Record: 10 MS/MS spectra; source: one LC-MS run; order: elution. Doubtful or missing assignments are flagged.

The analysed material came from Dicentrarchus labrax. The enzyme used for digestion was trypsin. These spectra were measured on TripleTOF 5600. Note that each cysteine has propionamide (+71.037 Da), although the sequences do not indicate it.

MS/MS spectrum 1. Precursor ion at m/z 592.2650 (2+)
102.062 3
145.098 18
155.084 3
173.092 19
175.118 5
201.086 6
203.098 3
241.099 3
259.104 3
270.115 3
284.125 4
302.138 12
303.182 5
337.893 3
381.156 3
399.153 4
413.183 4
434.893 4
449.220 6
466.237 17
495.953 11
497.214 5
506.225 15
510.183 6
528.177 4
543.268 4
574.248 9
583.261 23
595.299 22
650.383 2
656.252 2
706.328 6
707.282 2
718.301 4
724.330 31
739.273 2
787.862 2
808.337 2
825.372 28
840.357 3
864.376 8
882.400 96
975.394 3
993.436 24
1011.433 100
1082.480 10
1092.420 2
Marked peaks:
145.098  a2
155.084  b2-H2O
173.092  b2
175.118  y1
201.086  int(AE)
284.125  b3-H2O
302.138  b3
303.182  y2
413.183  y6(2+)
449.220  y3-NH3
466.237  y3
497.214  y8-H2O(2+)
506.225  y8(2+)
583.261  parent-H2O(2+)
706.328  y5-H2O
718.301  b7
724.330  y5
808.337  y6-NH3
825.372  y6
864.376  y7-H2O
882.400  y7
993.436  y8-H2O
1011.433  y8
1082.480  y9
Proposed sequence: TAEGTEEYQR (confidence 0.99)
Intensity explained: 81%
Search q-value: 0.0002
Residues the ladder does not order: none

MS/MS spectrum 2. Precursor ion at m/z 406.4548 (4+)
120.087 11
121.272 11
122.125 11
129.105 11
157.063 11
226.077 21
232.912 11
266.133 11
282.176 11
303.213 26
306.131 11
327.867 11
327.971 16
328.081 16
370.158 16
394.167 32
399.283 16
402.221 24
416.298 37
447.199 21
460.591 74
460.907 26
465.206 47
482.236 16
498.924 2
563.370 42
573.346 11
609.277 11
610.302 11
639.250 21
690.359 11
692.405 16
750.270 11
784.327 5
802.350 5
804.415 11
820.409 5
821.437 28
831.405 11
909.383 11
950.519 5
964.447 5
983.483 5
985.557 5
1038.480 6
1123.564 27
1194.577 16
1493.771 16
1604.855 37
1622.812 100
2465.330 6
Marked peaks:
303.213  y2
402.221  y6-H2O(2+)
416.298  y3
482.236  b5-H2O
563.370  y4
690.359  y11(2+)
692.405  y5
784.327  b7-H2O
802.350  b7
804.415  y6-NH3
821.437  y6
1123.564  y8
1194.577  y9
1493.771  y12
Proposed sequence: ENGKACQEEFIKR (confidence 0.99)
Intensity explained: 30%
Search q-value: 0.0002
Residues the ladder does not order: G3-K4, C6-Q7, K12-R13

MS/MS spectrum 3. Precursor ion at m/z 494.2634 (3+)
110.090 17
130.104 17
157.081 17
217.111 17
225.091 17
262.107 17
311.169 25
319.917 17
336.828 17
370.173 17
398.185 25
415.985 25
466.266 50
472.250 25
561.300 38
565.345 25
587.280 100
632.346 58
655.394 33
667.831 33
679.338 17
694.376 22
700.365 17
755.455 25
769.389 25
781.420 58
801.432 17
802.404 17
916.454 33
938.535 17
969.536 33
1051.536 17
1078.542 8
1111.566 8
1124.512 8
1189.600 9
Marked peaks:
472.250  b4
565.345  y4
587.280  b5
694.376  y5
700.365  b6
769.389  b7-H2O
781.420  y6
916.454  b8
Proposed sequence: RVTDDISEVKYR (confidence 0.90)
Intensity explained: 33%
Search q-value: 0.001
Residues the ladder does not order: R1-D4, V9-R12

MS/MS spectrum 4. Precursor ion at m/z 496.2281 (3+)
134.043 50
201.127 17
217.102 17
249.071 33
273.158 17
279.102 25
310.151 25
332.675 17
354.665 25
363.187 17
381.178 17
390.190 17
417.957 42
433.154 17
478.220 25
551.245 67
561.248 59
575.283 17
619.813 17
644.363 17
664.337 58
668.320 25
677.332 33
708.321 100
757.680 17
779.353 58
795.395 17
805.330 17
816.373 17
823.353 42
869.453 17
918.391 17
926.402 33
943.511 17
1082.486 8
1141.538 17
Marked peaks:
332.675  y5(2+)
354.665  b5(2+)
381.178  y6-H2O(2+)
390.190  y6(2+)
561.248  b4
664.337  y5
708.321  b5
779.353  y6
805.330  b6-H2O
823.353  b6
Proposed sequence: QERM(ox)FDEEKMK (confidence 0.65)

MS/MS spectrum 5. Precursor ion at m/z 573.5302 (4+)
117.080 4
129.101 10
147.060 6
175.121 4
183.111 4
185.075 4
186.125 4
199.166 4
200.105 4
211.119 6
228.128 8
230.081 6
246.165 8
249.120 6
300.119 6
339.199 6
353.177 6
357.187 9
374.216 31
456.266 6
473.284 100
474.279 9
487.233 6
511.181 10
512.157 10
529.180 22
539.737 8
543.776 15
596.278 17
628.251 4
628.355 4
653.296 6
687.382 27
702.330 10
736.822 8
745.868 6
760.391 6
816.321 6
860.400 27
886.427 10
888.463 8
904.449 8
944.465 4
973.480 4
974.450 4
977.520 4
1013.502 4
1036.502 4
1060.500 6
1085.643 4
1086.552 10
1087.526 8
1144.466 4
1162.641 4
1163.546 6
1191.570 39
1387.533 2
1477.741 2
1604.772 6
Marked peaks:
175.121  y1
200.105  int(QA)
211.119  a2
300.119  int(PDS)
357.187  y3-NH3
374.216  y3
473.284  y4
596.278  b9(2+)
687.382  y6
702.330  b11(2+)
886.427  b7-H2O
888.463  y8
904.449  b7
1191.570  b9
Proposed sequence: THLHQWTCLPDSNDVVQAR (confidence 0.90)
Intensity explained: 48%
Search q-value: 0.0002
Residues the ladder does not order: T1-T7, C8-L9, P10-D11, S12-N13, D14-V15, Q17-A18

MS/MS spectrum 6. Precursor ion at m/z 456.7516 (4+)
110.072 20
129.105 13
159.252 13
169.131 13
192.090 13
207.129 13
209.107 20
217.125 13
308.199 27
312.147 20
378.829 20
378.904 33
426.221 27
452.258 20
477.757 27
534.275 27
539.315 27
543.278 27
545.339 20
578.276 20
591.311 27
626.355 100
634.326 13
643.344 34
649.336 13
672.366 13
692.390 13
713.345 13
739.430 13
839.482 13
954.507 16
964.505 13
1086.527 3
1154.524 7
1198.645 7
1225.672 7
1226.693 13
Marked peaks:
110.072  imm(H)
452.258  parent-H2O(4+)
477.757  b8(2+)
534.275  b9-H2O(2+)
543.278  b9(2+)
591.311  y11(2+)
626.355  y6
634.326  b11-H2O(2+)
643.344  b5
839.482  b7
954.507  b8
1198.645  b10
Proposed sequence: LKYHTPVDMISLAHAK (confidence 0.90)
Intensity explained: 45%
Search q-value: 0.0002
Residues the ladder does not order: L1-T5, P6-V7, S11-K16

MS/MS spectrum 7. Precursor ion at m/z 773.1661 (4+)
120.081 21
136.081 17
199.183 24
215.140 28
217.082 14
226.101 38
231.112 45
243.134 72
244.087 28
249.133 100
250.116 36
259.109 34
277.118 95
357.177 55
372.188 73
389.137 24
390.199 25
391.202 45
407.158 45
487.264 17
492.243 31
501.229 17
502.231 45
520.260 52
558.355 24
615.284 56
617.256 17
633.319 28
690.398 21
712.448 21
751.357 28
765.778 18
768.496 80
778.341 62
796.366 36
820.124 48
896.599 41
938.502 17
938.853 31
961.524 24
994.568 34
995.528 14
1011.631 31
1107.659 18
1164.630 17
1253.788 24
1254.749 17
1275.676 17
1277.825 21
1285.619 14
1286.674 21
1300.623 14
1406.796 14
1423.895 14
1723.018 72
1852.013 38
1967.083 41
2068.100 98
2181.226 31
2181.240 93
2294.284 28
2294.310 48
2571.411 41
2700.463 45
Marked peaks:
120.081  imm(F)
215.140  int(LT)
217.082  int(TD)
243.134  int(LE)
259.109  b2-H2O
277.118  b2
357.177  int(LEN)
372.188  b3-H2O
390.199  b3
391.202  int(NYL)
407.158  int(ENY)
501.229  b4-H2O
558.355  y6
615.284  b5-H2O
712.448  y14(2+)
768.496  y8
778.341  b6-H2O
796.366  b6
896.599  y9
938.502  y26(3+)
1011.631  y10
1723.018  y17
1967.083  y19
2068.100  y20
2181.226  y21
2294.284  y22
2571.411  y24
2700.463  y25
Proposed sequence: EFLENYLLTDEGLEAVNKDKPLGAVALK (confidence 0.90)
Intensity explained: 53%
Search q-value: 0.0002
Residues the ladder does not order: E1-F2, N5-Y6, D10-E11, G12-E14, A15-K18, P21-L22, G23-K28

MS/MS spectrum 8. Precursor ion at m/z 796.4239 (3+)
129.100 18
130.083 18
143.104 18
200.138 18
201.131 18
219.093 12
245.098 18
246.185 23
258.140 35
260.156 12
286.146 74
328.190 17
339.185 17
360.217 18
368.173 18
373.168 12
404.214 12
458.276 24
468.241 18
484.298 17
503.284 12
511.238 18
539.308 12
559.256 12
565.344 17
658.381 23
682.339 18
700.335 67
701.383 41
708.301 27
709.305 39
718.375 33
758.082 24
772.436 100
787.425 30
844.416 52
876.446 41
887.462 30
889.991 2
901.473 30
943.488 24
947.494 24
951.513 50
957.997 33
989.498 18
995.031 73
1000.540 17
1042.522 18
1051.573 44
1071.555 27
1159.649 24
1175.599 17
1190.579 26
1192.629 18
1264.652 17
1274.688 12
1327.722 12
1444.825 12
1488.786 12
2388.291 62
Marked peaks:
246.185  y2
258.140  a3
328.190  int(DVL)
360.217  y3
468.241  b5-H2O
658.381  y6
701.383  y19(3+)
758.082  y21(3+)
772.436  y14(2+)
844.416  b8
876.446  y8
887.462  y16(2+)
947.494  y9
951.513  y17(2+)
957.997  b18(2+)
995.031  y18(2+)
1051.573  y19(2+)
1071.555  b20(2+)
1159.649  y11
1274.688  y12
Proposed sequence: DGIISKDDLRDVLASMGQLNVK (confidence 0.99)
Intensity explained: 45%
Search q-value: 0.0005
Residues the ladder does not order: G2-I3, L9-R10, V12-L13, S15-M16, G17-Q18, V21-K22

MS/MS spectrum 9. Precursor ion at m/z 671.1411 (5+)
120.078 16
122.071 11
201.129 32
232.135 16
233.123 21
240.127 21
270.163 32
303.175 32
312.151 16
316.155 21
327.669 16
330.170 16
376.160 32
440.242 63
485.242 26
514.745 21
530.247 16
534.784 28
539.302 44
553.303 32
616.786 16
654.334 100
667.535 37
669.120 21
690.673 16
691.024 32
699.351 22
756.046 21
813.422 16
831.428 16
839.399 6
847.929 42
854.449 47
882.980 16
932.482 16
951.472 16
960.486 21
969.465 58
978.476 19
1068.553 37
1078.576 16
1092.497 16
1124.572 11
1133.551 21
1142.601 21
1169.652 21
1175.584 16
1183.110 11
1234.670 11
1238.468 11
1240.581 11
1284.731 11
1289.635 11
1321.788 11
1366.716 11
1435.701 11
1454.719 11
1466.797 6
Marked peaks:
120.078  imm(F)
303.175  y3
312.151  b3-H2O
327.669  y6(2+)
330.170  b3
440.242  y4
485.242  y9(2+)
534.784  y10(2+)
539.302  y5
654.334  y6
667.535  parent-H2O(5+)
690.673  b17(3+)
699.351  y13(2+)
813.422  b7-H2O
831.428  b7
847.929  b14(2+)
854.449  y8
951.472  y9-H2O
960.486  b8-H2O
969.465  y9
1068.553  y10
1133.551  b19-H2O(2+)
1183.110  b20-H2O(2+)
1289.635  b11-H2O
Proposed sequence: EVTMKELFESLHLHPYDLTVDSLDVHAGR (confidence 0.90)
Intensity explained: 55%
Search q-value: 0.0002
Residues the ladder does not order: E1-T3, M4-L7, F8-H14, P15-Y16, L18-T19, S22-L23, A27-R29

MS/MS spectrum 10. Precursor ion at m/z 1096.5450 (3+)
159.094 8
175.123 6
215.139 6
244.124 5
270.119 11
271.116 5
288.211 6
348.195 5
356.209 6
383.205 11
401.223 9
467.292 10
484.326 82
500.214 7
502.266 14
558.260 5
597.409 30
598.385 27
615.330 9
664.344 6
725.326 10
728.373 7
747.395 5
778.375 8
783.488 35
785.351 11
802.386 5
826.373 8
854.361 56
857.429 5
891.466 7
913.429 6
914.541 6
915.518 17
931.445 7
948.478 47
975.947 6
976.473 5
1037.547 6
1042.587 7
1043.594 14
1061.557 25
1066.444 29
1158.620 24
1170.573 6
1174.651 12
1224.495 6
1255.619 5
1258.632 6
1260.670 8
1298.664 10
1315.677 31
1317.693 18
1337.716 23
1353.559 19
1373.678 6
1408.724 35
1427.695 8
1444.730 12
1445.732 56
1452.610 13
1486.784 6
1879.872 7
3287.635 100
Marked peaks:
664.344  y6
725.326  b6
778.375  y7
826.373  a7
854.361  b7
891.466  y8
931.445  y9-NH3
948.478  y9
975.947  b18(2+)
1061.557  y10
1066.444  b9
1170.573  b21(2+)
1174.651  y11
1224.495  b11
1255.619  b23(2+)
1317.693  y25(2+)
1337.716  y12
1353.559  b12
1408.724  y13
1452.610  b13
1879.872  b17
Proposed sequence: (pyro)-QREEQAEPDGTEVADKIAYLLGLNSADMLK (confidence 0.99)
Intensity explained: 35%
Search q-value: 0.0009
Residues the ladder does not order: Q1-Q5, P8-D9, G10-T11, A14-I17, S25-K30